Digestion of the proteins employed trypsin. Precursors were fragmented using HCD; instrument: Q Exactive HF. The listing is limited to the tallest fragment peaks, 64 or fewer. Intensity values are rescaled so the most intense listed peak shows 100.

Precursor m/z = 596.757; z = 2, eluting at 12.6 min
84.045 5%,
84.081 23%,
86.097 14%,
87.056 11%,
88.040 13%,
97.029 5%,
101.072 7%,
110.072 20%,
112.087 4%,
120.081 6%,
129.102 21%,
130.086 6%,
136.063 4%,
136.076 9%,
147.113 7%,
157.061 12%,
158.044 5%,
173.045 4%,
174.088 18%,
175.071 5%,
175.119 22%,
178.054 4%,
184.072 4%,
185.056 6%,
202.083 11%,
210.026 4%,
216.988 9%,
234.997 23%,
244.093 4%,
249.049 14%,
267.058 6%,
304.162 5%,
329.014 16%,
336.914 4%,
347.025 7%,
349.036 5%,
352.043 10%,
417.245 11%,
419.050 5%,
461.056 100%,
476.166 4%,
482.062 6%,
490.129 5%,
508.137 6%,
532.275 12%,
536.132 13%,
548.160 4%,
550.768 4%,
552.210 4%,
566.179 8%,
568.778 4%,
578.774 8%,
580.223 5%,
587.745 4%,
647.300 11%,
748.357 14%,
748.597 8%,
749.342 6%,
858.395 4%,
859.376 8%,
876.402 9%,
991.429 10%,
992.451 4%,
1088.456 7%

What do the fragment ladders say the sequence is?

For the precursor at m/z 596.757 in charge state 2+, the neutral mass is 1191.499 Da.

y series read C-terminus first; origin at water plus a proton (19.018):
y1 175.119: +156.101 = R
y2 304.162: +129.043 = E
y3 417.245: +113.083 = L/I
y4 532.275: +115.030 = D
y5 647.300: +115.025 = D
y6 748.357: +101.057 = T
y7 876.402: +128.045 = Q
y8 991.429: +115.027 = D
End of the y ladder to MH+: 201.08 = a gap that could be N + S

Sequence with mass gaps: <gap 201.08>DQTDDLER. Any L could be I.

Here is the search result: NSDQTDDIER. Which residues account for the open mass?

201.08: NS, 201.075 by calculation
The whole peptide comes to 1191.500 Da, against 1191.499 measured.

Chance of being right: 0.99
Ions assigned:
- 175.119: y1
- 174.088: a2
- 748.357: y6
- 86.097: Imm-L/I
- 88.040: Imm-D
- 532.275: y4
- 202.083: b2
- 87.056: a1
- 647.300: y5
- 417.245: y3
- 991.429: y8
- 876.402: y7
- 859.376: y7-17
- 101.072: Imm-Q
- 185.056: b2-17
- 84.045: Imm-E-18
- 304.162: y2
- 112.087: Imm-R-17
- 858.395: y7-18
- 184.072: b2-18
- 587.745: parent-18^2